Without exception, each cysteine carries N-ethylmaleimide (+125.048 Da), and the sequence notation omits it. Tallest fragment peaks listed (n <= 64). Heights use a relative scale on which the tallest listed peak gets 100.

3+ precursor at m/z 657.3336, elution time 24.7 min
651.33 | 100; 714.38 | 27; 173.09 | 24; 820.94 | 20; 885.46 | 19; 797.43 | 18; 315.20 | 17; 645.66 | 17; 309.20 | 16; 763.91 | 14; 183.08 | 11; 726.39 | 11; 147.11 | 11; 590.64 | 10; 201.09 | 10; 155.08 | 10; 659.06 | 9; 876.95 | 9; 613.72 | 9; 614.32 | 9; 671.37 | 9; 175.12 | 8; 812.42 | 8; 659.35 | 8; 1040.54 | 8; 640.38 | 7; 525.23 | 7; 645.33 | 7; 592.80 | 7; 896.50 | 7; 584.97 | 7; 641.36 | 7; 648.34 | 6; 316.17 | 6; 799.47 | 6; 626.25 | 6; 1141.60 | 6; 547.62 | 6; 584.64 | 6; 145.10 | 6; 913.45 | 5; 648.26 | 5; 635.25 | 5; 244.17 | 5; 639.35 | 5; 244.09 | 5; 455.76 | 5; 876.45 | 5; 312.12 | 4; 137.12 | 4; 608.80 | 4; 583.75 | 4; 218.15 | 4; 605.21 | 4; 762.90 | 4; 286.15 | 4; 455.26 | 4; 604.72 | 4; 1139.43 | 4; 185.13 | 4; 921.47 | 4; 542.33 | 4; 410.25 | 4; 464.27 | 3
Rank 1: EAENVDKQEQKENLPAK
Certainty: very high, 99%
Also possible: none
Modifications: none | Molecular formula: C82H136N24O32 | Calculated mass: 1968.9752 Da | Intensity explained: 57% | Bonds covered: 12 of 16 | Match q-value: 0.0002 | Order not fixed by the main ion series: D6-E9, N13-L14
Ion assignments: 147.11 = y_1 | 173.09 = a_2 | 183.08 = b_2-H2O | 201.09 = b_2 | 218.15 = y_2 | 244.09 = internal EN | 312.12 = b_3-H2O | 315.20 = y_3 | 455.26 = y_8-H2O++ | 455.76 = y_8-NH3++ | 464.27 = y_8++ | 525.23 = b_5-H2O | 542.33 = y_5 | 547.62 = y_14+++ | 590.64 = y_15+++ | 614.32 = y_16+++ | 651.33 = precursor-H2O+++ | 671.37 = y_6 | 714.38 = y_12++ | 763.91 = y_13++ | 799.47 = y_7 | 812.42 = y_14-NH3++ | 820.94 = y_14++ | 876.45 = y_15-H2O++ | 876.95 = y_15-NH3++ | 885.46 = y_15++

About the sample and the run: The sample comes from Drosophila melanogaster. Recorded for this sample: strain: S2R+; material: cells; silac mix: Hakai knockdown (heavy) vs lacZ control knockdown (light), forward. The sample was digested using trypsin. Tandem mass spectra were obtained on Q Exactive Plus by means of HCD fragmentation.